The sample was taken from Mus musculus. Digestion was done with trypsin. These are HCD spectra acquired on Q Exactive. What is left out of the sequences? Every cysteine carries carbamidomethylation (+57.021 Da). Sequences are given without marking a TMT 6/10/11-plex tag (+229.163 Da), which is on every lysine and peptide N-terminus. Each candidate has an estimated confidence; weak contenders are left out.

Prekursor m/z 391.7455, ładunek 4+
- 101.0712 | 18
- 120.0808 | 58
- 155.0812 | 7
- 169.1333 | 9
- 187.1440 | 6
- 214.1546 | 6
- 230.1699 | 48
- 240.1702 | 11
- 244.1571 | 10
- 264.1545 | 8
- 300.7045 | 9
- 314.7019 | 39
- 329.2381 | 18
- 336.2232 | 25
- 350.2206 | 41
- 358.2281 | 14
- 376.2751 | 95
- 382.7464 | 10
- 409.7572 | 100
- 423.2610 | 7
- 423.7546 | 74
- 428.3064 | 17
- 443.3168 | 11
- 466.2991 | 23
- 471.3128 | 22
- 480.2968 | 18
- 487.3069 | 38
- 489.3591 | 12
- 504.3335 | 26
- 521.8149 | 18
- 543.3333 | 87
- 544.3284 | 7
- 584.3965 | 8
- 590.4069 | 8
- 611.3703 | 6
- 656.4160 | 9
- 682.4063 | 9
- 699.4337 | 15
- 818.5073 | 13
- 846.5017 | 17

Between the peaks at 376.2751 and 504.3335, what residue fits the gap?
It works out to 128.0584, which fits glutamine (Q) (residue mass 128.0586).

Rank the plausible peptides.
- RLEAFLTQK - almost certain

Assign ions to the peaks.
376.2751 (y1), 504.3335 (y2), 314.7019 (b3(2+)), 699.4337 (b4), 350.2206 (b4(2+)), 846.5017 (b5), 423.7546 (b5(2+)), 480.2968 (b6(2+)), 487.3069 (y2-NH3), 244.1571 (y2-NH3(2+)), 611.3703 (b3-NH3), 682.4063 (b4-NH3), 521.8149 (b7-H2O(2+)), 818.5073 (a5), 101.0712 (Imm-Q), 120.0808 (Imm-F), 230.1699 (tag ion)

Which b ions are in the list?
b3, b4, b5 and b6.

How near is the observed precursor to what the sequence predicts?
Theory gives m/z 391.7460; the error is then -1.3 ppm.

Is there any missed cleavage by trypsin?
1, located after R1.